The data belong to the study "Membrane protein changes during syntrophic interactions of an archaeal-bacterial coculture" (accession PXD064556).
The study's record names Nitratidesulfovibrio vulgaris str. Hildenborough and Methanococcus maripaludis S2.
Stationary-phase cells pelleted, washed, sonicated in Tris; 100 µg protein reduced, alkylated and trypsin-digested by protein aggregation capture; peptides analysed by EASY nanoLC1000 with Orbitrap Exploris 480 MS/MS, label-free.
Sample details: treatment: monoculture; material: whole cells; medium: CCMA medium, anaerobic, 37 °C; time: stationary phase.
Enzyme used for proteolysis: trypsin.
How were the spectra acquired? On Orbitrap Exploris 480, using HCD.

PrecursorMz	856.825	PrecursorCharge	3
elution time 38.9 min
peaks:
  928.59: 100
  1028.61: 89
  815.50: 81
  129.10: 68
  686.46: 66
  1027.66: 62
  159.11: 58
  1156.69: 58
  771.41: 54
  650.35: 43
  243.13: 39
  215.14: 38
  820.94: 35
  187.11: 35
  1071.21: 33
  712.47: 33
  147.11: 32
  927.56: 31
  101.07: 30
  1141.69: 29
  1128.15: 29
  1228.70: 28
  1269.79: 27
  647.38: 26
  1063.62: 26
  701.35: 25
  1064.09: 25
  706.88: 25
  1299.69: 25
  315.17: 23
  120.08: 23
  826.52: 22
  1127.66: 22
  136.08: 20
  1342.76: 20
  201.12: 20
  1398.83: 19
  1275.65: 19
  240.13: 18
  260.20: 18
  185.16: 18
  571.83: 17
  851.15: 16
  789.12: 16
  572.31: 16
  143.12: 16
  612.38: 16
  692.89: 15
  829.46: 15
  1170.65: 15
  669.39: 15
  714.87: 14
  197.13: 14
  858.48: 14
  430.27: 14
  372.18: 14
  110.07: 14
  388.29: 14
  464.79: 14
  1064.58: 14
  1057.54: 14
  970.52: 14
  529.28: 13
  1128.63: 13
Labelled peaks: 101.07 (imm Q), 129.10 (y1-H2O), 147.11 (y1), 159.11 (a2), 187.11 (b2), 260.20 (y2), 315.17 (b3), 388.29 (y3), 464.79 (y8++), 529.28 (b9++), 572.31 (b5), 650.35 (b11++), 686.46 (y6), 701.35 (b6), 706.88 (b12++), 771.41 (b13++), 815.50 (y7), 820.94 (b14++), 829.46 (b7), 851.15 (precursor-NH3+++), 928.59 (y8), 970.52 (b17++), 1027.66 (y9), 1057.54 (b9), 1063.62 (y18++), 1127.66 (y19++), 1156.69 (y10), 1170.65 (b10), 1269.79 (y11), 1299.69 (b11), 1398.83 (y12)
Best hit: SVQKEEKDLLELEVIEGLQKLK, secure
Elemental formula: C114H198N28O38
Theoretical neutral mass: 2567.4422 Da
Backbone bonds with an ion: 18 of 21
Protein match: Conserved hypothetical archaeal protein (MMP0992, Q6LYJ9)
Location: 31-52
Taxon: Methanococcus maripaludis
Order not shown by the fragments: S1-V2, D8-L9, L18-Q19
Probably co-isolated: ELENSLTTNPLEILK, charge 2, m/z 857.46; its peaks: 243.13 (b2), 372.18 (b3), 712.47 (y6), 927.56 (y8), 1141.69 (y10), 1342.76 (y12)